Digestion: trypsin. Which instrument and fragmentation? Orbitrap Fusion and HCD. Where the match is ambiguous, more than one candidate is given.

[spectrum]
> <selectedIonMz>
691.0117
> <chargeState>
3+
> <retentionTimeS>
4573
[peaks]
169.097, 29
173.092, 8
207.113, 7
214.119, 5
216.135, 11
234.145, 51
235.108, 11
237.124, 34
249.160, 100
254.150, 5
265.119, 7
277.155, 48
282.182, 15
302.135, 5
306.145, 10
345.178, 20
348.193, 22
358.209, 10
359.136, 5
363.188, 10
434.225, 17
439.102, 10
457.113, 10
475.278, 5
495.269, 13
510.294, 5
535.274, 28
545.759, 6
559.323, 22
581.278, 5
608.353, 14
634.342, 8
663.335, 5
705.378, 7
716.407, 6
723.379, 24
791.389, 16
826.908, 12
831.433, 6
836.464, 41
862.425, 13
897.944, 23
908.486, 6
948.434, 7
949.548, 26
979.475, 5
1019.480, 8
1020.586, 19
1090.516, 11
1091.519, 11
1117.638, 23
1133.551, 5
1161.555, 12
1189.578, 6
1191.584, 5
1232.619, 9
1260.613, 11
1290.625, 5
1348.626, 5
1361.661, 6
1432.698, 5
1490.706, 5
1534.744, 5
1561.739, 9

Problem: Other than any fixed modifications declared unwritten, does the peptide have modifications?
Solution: No, nothing to report.

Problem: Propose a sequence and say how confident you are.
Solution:
- LYAAAGAEYRNWAVTAESK [confident]

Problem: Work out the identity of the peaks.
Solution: 173.09 [y3-H2O++], 207.11 [int. YA-CO], 214.12 [int. AAA], 216.14 [y2-H2O], 234.15 [y2], 235.11 [int. YA], 249.16 [a2], 277.16 [b2], 302.14 [int. TAE], 306.15 [int. YAA], 345.18 [y3-H2O], 348.19 [b3], 363.19 [y3], 434.23 [y4], 535.27 [y5], 634.34 [y6], 705.38 [y7], 791.39 [y14++], 826.91 [y15++], 862.43 [y16++], 897.94 [y17++], 979.48 [y18++]
Another precursor seems to contribute: TYPAILDIHGGPK, charge 2, m/z 691.38; its peaks: 265.12 [b2], 358.21 [y4], 495.27 [y5], 608.35 [y6], 723.38 [y7], 836.46 [y8], 949.55 [y9], 1020.59 [y10], 1117.64 [y11]